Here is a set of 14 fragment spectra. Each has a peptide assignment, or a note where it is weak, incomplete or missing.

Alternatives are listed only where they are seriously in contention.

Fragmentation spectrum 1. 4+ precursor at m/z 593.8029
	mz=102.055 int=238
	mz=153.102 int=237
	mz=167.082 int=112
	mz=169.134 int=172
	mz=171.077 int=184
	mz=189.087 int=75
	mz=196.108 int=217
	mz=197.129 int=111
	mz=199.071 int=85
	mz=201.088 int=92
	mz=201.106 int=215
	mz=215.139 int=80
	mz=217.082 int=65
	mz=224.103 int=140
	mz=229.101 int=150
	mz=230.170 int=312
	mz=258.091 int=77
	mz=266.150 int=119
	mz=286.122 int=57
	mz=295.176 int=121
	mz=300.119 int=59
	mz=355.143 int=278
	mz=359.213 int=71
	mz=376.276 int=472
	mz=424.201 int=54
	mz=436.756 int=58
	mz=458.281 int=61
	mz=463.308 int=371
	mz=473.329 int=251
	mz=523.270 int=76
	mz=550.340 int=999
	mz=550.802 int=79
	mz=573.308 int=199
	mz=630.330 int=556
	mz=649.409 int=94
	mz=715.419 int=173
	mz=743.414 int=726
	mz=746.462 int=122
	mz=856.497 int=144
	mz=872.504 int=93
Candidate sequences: no reliable match
Neutral mass: 2371.182 Da

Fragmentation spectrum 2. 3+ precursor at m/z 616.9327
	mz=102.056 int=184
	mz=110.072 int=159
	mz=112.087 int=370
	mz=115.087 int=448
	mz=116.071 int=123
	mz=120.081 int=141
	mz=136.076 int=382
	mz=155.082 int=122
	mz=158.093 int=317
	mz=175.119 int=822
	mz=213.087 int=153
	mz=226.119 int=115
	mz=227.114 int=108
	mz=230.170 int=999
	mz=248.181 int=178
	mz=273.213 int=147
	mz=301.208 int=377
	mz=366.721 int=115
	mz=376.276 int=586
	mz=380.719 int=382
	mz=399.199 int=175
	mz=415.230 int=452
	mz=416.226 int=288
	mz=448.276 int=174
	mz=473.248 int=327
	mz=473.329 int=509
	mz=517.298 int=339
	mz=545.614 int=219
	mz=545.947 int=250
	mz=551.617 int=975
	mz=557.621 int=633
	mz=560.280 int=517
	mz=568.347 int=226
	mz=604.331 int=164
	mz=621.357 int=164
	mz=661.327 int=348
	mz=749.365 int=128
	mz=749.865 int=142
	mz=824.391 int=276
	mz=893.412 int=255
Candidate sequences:
1) [+229.1629]-AFS[+79.9663]SRS[+79.9663]YTSGPGSR - 0.70
2) [+229.1629]-AFSS[+79.9663]RS[+79.9663]YTSGPGSR - 0.25
The site of the modification is ambiguous.
Species: Homo sapiens | Neutral mass: 1847.776 Da
Matched peaks, taking the likeliest candidate: 175.12 is y1; 416.23 is y4; 473.25 is y5; 560.28 is y6; 661.33 is y7; 824.39 is y8; 301.21 is b1; 448.28 is b2; 158.09 is y1-NH3; 399.20 is y4-NH3; 893.41 is y9-H3PO4; 517.30 is b3-H3PO4; 604.33 is b4-H3PO4; 380.72 is b5-H3PO4++; 273.21 is a1; 155.08 is internal GP; 112.09 is R-NH3 immonium; 120.08 is F immonium; 136.08 is Y immonium; 230.17 is whole tag

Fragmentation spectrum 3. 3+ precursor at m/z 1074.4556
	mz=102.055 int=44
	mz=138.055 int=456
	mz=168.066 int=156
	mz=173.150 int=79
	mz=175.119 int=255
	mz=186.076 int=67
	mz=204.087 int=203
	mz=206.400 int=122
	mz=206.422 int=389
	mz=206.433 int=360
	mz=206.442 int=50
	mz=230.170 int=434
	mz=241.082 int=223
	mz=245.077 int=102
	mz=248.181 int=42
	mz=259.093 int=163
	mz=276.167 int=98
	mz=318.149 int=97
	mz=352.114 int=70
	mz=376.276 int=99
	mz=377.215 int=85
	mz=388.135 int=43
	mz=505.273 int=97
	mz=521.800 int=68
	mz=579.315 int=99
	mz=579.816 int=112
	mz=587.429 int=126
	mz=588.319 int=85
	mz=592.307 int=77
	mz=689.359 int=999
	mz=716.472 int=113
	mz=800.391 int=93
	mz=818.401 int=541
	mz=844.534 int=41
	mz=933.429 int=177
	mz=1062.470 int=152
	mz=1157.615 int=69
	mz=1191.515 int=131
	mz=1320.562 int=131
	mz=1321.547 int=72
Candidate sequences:
1) [+229.1629]-K[+229.1629]EQES[+79.9663]DEEEEEEEEDEPSGATTR as its M+1 isotope - 0.99
Chemical formula: C120[13C]8H201N30[15N]2O62P | Share of listed intensity explained: 67% | Species: Homo sapiens | Neutral mass: 3220.345 Da (M+1 peak)
Matched peaks: 175.12 is y1; 276.17 is y2; 377.22 is y3; 505.27 is y5; 592.31 is y6; 689.36 is y7; 818.40 is y8; 933.43 is y9; 1062.47 is y10; 1191.52 is y11; 1320.56 is y12; 587.43 is b1; 716.47 is b2; 844.53 is b3; 800.39 is y8-H2O; 521.80 is b5-H3PO4++; 1157.62 is b6-H3PO4; 579.32 is b6-H3PO4++; 241.08 is internal EE-H2O; 245.08 is internal DE; 259.09 is internal EE; 388.14 is internal EEE; 102.06 is E immonium; 230.17 is whole tag; 579.82 is b6-H3PO4++ M+1; 1321.55 is y12 M+1

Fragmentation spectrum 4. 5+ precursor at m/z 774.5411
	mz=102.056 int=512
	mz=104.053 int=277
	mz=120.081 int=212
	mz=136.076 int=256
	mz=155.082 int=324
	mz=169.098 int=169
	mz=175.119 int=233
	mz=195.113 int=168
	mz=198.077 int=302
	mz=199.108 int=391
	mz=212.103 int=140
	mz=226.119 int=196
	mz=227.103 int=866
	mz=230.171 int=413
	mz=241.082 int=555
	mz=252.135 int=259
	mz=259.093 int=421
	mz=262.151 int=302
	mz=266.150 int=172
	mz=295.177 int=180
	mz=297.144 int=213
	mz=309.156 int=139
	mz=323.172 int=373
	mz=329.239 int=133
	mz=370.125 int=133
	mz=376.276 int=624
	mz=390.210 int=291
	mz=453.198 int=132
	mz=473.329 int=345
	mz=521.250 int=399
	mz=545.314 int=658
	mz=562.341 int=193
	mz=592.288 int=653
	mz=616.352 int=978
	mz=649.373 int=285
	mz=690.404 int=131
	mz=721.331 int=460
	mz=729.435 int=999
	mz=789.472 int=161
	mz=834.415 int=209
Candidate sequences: not identified
Neutral mass: 3867.669 Da

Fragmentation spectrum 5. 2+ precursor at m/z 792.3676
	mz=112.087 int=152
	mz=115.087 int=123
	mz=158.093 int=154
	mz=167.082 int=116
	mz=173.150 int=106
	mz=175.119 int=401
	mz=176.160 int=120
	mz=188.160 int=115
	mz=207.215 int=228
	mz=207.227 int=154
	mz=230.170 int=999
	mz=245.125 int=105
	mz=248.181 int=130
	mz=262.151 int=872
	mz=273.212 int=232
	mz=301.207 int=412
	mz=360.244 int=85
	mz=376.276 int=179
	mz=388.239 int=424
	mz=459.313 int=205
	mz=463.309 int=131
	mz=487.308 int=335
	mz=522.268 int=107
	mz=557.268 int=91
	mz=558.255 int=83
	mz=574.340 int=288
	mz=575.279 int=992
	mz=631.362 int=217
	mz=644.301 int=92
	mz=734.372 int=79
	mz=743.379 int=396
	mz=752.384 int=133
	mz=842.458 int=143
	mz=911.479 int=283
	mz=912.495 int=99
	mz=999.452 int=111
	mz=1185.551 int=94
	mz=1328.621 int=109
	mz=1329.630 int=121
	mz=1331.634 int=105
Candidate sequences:
1) [+229.1629]-ASVSGPNS[+79.9663]PSESR - 0.99
Chemical formula: C58[13C]4H104N18[15N]O27P | Share of listed intensity explained: 78% | Species: Homo sapiens | Neutral mass: 1582.721 Da
Matched peaks: 175.12 is y1; 262.15 is y2; 575.28 is y5; 301.21 is b1; 388.24 is b2; 487.31 is b3; 574.34 is b4; 631.36 is b5; 842.46 is b7; 158.09 is y1-NH3; 245.13 is y2-NH3; 557.27 is y5-H2O; 558.26 is y5-NH3; 644.30 is y6-H3PO4; 999.45 is y10-H3PO4; 1185.55 is y12-H3PO4; 911.48 is b8-H3PO4; 273.21 is a1; 360.24 is a2; 459.31 is a3; 743.38 is prec-H3PO4++; 112.09 is R-NH3 immonium; 230.17 is whole tag; 912.50 is b8-H3PO4 M+1

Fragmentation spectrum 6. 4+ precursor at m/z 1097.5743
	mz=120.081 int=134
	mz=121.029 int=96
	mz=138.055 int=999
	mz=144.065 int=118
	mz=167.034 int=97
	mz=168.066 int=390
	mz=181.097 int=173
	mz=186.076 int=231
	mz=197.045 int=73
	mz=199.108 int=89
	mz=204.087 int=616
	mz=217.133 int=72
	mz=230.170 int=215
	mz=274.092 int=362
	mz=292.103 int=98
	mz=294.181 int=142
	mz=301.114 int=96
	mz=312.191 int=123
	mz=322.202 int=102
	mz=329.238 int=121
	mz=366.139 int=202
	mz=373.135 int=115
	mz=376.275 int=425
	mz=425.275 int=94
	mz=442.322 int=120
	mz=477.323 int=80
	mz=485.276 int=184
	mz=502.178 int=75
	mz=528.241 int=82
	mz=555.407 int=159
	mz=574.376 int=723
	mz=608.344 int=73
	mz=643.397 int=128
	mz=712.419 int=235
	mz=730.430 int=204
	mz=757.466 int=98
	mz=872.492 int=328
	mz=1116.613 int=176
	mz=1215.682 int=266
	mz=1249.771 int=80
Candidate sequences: no confident match
Neutral mass: 4386.268 Da

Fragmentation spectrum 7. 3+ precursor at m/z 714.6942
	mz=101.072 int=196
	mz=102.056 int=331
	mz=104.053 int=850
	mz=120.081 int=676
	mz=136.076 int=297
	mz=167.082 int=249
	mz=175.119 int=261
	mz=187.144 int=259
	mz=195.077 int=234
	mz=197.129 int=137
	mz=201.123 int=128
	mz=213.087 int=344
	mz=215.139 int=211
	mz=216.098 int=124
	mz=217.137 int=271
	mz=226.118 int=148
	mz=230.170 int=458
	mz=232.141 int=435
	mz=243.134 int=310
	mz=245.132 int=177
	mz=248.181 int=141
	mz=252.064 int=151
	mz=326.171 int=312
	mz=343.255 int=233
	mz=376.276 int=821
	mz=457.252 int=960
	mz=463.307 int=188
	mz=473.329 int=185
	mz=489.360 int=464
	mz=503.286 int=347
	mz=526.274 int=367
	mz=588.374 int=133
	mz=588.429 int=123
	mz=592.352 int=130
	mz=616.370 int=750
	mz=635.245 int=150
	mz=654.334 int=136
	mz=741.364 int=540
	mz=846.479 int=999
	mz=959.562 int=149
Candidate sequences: unassigned
Neutral mass: 2141.061 Da

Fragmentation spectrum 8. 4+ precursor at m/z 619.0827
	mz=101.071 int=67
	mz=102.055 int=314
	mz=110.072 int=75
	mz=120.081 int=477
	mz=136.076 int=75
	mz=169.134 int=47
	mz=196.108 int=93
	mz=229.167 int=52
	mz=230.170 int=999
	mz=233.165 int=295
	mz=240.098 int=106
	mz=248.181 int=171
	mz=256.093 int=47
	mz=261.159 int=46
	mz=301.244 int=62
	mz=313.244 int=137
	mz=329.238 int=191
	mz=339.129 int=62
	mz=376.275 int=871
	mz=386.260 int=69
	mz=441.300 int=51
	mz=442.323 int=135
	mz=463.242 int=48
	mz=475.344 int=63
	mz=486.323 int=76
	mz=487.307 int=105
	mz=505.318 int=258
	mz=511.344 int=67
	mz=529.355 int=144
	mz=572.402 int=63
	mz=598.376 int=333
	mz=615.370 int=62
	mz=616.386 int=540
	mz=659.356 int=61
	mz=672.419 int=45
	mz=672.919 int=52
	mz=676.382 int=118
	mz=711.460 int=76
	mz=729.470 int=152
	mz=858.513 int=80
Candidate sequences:
1) [+229.1629]-VISSIEQK[+229.1629]TS[+79.9663]ADGNEK[+229.1629] - 0.65
2) [+229.1629]-VISSIEQK[+229.1629]T[+79.9663]SADGNEK[+229.1629] - 0.30
The site of the modification is ambiguous.
Species: Homo sapiens | Neutral mass: 2472.302 Da
Matched peaks, taking the likeliest candidate: 376.28 is y1; 505.32 is y2; 676.38 is y4; 329.24 is b1; 442.32 is b2; 529.36 is b3; 616.39 is b4; 729.47 is b5; 858.51 is b6; 672.42 is b8++; 487.31 is y2-H2O; 659.36 is y4-NH3; 511.34 is b3-H2O; 598.38 is b4-H2O; 711.46 is b5-H2O; 301.24 is a1; 486.32 is internal QK[+229.1629]; 615.37 is internal EQK[+229.1629]; 101.07 is Q immonium; 102.06 is E immonium; 230.17 is whole tag; 672.92 is b8++ M+1

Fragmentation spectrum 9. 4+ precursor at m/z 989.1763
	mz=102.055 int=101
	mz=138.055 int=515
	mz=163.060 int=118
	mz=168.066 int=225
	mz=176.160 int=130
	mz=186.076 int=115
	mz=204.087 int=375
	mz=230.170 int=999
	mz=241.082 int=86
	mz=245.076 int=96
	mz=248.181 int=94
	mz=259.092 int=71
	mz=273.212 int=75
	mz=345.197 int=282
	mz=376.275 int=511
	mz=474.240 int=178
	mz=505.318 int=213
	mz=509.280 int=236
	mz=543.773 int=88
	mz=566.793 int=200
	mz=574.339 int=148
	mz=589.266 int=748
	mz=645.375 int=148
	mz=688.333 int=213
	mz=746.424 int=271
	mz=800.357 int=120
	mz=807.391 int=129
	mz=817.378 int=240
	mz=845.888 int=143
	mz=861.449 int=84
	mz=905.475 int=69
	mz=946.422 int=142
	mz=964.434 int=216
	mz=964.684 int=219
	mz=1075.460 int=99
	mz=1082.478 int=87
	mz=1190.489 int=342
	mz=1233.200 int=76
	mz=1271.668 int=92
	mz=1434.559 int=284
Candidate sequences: no reliable match
Neutral mass: 3952.676 Da

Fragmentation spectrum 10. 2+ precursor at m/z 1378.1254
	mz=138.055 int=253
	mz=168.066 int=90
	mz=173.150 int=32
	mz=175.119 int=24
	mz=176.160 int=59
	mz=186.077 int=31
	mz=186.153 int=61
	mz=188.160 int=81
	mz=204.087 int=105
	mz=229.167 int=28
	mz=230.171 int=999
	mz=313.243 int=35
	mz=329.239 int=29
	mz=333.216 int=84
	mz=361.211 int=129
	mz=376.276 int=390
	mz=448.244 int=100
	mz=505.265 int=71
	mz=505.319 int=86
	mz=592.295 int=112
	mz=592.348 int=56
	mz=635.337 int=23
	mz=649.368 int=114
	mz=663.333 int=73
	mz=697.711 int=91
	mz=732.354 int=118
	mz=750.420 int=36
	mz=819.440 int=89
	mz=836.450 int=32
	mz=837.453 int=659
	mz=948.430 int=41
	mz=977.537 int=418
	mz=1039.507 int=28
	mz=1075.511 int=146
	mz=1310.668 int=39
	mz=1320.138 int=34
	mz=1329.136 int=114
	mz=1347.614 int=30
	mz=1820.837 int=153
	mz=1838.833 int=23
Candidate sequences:
1) [+229.1629]-MSGSAS[+79.9663]SENREGTLSDSTGSEK[+229.1629] - 0.65
2) [+229.1629]-MSGSASS[+79.9663]ENREGTLSDSTGSEK[+229.1629] - 0.30
The site of the modification is ambiguous.
Species: Homo sapiens | Neutral mass: 2754.236 Da
Matched peaks, taking the likeliest candidate: 376.28 is y1; 505.32 is y2; 592.35 is y3; 649.37 is y4; 750.42 is y5; 837.45 is y6; 1039.51 is y8; 1310.67 is y11; 361.21 is b1; 448.24 is b2; 505.27 is b3; 592.30 is b4; 663.33 is b5; 819.44 is y6-H2O; 732.35 is b6-H3PO4; 948.43 is b8-H3PO4; 1347.61 is b11-H3PO4; 1820.84 is b16-H3PO4; 333.22 is a1; 635.34 is a5; 1329.14 is prec-H3PO4++; 230.17 is whole tag

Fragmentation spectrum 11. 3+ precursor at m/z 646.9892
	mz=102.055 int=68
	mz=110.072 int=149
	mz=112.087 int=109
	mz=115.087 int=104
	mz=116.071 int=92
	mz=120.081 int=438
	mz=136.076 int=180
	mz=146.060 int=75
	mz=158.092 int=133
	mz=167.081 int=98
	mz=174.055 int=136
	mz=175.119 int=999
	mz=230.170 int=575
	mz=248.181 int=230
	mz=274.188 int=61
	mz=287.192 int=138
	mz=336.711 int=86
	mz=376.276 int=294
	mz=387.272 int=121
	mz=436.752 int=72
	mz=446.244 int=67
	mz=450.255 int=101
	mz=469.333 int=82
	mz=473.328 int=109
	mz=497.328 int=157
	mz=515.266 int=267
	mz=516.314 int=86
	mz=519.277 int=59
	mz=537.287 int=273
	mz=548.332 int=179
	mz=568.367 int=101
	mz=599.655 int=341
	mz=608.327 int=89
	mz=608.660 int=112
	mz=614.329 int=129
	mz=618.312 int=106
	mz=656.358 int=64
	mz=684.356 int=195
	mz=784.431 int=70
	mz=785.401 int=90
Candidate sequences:
1) [+229.1629]-GYSFTTT[+79.9663]AEREIVR - 0.50
2) [+229.1629]-GYSFTT[+79.9663]TAEREIVR - 0.45
The site of the modification is ambiguous.
Neutral mass: 1937.946 Da
Matched peaks, taking the likeliest candidate: 175.12 is y1; 274.19 is y2; 387.27 is y3; 516.31 is y4; 336.71 is y5++; 436.75 is y7++; 287.19 is b1; 450.26 is b2; 537.29 is b3; 684.36 is b4; 785.40 is b5; 158.09 is y1-NH3; 784.43 is y6-NH3; 519.28 is b3-H2O; 656.36 is a4; 614.33 is prec-H3PO4+++; 102.06 is E immonium; 112.09 is R-NH3 immonium; 120.08 is F immonium; 136.08 is Y immonium; 230.17 is whole tag

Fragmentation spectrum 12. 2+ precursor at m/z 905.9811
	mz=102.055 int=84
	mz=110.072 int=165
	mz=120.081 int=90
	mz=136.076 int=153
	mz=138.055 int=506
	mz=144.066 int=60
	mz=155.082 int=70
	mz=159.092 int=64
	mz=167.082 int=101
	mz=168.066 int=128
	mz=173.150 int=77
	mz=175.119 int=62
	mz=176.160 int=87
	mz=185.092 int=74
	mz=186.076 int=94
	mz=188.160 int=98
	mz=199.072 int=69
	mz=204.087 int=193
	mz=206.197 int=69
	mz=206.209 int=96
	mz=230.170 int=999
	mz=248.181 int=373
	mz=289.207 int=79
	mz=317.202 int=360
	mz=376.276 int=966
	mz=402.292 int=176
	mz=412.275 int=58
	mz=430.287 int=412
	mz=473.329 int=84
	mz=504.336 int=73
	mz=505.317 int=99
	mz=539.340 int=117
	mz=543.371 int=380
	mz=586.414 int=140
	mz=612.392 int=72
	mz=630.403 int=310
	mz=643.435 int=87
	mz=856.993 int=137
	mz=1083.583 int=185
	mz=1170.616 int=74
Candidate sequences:
1) [+229.1629]-SILSPGGS[+79.9663]C[+57.0215]GPIK[+229.1629] - 0.95
Chemical formula: C70[13C]8H134N17[15N]2O25PS | Share of listed intensity explained: 62% | Species: Homo sapiens | Neutral mass: 1809.948 Da
Matched peaks: 376.28 is y1; 586.41 is y3; 643.44 is y4; 317.20 is b1; 430.29 is b2; 543.37 is b3; 630.40 is b4; 1083.58 is y9-H3PO4; 1170.62 is y10-H3PO4; 412.28 is b2-H2O; 612.39 is b4-H2O; 289.21 is a1; 402.29 is a2; 856.99 is prec-H3PO4++; 155.08 is internal PG; 167.08 is internal SP-H2O; 185.09 is internal SP; 230.17 is whole tag

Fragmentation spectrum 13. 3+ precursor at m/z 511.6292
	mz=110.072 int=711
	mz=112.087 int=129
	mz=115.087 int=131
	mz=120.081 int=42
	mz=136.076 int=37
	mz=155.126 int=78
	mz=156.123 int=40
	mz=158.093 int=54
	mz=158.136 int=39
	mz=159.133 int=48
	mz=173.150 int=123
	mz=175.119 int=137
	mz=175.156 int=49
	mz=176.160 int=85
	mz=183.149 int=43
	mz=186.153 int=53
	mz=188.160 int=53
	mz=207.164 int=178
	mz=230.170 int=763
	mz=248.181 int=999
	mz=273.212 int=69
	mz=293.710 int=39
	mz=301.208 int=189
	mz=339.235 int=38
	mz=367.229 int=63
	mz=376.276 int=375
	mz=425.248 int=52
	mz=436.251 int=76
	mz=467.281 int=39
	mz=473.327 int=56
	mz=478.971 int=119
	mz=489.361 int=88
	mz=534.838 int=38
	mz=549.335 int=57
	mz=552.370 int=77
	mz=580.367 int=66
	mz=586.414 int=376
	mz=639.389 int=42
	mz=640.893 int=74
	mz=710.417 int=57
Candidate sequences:
1) [+229.1629]-HS[+79.9663]LSGRPLK[+229.1629] - 0.85
2) [+229.1629]-HSLS[+79.9663]GRPLK[+229.1629] - 0.15
The site of the modification is ambiguous.
Chemical formula: C59[13C]8H116N17[15N]2O19P | Share of listed intensity explained: 51% | Species: Homo sapiens | Neutral mass: 1531.866 Da
Matched peaks, taking the likeliest candidate: 376.28 is y1; 489.36 is y2; 586.41 is y3; 293.71 is y3++; 367.23 is b1; 534.84 is y8-H3PO4++; 436.25 is b2-H3PO4; 549.34 is b3-H3PO4; 425.25 is b6-H3PO4++; 339.24 is a1; 478.97 is prec-H3PO4+++; 110.07 is H immonium; 112.09 is R-NH3 immonium; 230.17 is whole tag

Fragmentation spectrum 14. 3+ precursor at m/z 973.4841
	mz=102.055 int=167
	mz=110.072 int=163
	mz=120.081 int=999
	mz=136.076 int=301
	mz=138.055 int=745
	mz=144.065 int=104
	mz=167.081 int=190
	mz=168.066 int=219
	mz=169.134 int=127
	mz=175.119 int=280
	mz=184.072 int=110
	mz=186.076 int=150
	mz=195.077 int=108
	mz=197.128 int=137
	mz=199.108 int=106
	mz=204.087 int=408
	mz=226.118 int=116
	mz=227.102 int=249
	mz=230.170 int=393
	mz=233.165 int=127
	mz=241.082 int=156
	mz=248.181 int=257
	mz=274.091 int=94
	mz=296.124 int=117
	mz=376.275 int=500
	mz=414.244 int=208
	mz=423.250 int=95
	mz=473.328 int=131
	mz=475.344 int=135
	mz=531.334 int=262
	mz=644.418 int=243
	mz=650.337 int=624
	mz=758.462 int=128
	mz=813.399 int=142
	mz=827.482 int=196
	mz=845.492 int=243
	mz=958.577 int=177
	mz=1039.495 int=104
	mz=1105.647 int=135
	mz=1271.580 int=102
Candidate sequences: none found
Neutral mass: 2917.430 Da

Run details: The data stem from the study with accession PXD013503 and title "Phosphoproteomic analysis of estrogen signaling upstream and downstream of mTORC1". Material from Homo sapiens was analysed. Spectra were acquired on Q Exactive.